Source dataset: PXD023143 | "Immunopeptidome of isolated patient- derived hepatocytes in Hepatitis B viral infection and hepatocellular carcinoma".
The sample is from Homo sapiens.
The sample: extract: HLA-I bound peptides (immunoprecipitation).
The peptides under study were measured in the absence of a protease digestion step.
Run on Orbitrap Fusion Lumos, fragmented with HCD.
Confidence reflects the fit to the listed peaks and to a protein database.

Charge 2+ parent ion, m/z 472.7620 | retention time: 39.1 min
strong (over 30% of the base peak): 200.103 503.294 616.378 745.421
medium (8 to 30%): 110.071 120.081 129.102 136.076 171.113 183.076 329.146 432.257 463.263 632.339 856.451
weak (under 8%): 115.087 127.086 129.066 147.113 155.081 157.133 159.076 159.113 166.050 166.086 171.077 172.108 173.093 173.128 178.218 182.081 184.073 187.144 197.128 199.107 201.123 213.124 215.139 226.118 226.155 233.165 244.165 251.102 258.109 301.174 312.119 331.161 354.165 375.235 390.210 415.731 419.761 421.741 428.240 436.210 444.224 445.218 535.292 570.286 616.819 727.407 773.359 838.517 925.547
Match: AQELAGSRI
Estimated confidence: 0.99
Also possible: nothing close
Modified residues: none; Calculated monoisotopic mass: 943.5087 Da; Precursor error: +0.8 ppm; Backbone bonds with an ion: 5 of 8; Protein's organism: Homo sapiens
Assigned peaks: 129.066 (int(AG)), 172.108 (a2+), 183.076 (b2-NH3+), 200.103 (b2+), 258.109 (int(QE)), 312.119 (b3-NH3+), 329.146 (b3+), 375.235 (y3+), 428.240 (y8-H2O++), 432.257 (y4+), 503.294 (y5+), 570.286 (b6+), 616.378 (y6+), 727.407 (y7-H2O+), 745.421 (y7+), 856.451 (y8-NH3+)